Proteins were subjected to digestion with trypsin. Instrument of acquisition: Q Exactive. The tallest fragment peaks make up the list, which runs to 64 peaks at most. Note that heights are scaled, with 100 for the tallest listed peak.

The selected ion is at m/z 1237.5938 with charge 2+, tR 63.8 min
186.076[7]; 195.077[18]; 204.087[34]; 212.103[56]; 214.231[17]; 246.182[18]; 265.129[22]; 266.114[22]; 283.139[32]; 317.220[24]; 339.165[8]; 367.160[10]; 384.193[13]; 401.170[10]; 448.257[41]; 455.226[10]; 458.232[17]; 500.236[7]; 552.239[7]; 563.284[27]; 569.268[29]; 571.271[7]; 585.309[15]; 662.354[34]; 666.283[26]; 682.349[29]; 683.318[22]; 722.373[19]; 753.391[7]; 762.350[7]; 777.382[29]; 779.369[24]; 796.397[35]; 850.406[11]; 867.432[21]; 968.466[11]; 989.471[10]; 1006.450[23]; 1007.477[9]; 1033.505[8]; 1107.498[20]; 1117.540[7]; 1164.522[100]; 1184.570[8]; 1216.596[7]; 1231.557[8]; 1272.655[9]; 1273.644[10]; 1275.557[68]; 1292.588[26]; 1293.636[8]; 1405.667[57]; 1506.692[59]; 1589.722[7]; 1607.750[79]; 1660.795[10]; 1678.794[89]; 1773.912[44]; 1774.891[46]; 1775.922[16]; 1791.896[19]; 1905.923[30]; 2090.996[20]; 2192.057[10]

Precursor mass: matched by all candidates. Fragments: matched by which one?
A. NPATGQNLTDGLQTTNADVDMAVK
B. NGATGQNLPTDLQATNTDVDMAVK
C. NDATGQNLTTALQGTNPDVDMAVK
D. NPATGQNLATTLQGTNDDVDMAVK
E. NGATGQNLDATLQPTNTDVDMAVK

Option D. Series b and y, matched ions: 17 for A, 7 for B, 8 for C, 26 for D and 7 for E.

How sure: 99%
Ion assignments: 1164.52: y_11 | 1678.79: y_16 | 1607.75: y_15 | 1275.56: y_12-NH3 | 1506.69: y_14 | 1405.67: y_13 | 212.10: b_2 | 448.26: y_4 | 796.40: b_8 | 662.35: y_6 | 283.14: b_3 | 1905.92: y_18 | 777.38: y_7 | 569.27: b_6 | 563.28: y_5 | 1292.59: y_12 | 666.28: b_7-NH3 | 317.22: y_3 | 779.37: b_8-NH3 | 1006.45: y_9 | 266.11: b_3-NH3 | 683.32: b_7 | 265.13: b_3-H2O | 867.43: b_9 | 2091.00: y_20 | 1107.50: y_10 | 1791.90: y_17 | 246.18: y_2 | 195.08: b_2-NH3 | 384.19: b_4 | 850.41: b_9-NH3 | 968.47: b_10 | 1660.80: y_16-H2O | 2192.06: y_21 | 367.16: b_4-NH3 | 455.23: internal-PATGQ | 1293.64: b_13-NH3 | 1589.72: y_15-H2O | 552.24: b_6-NH3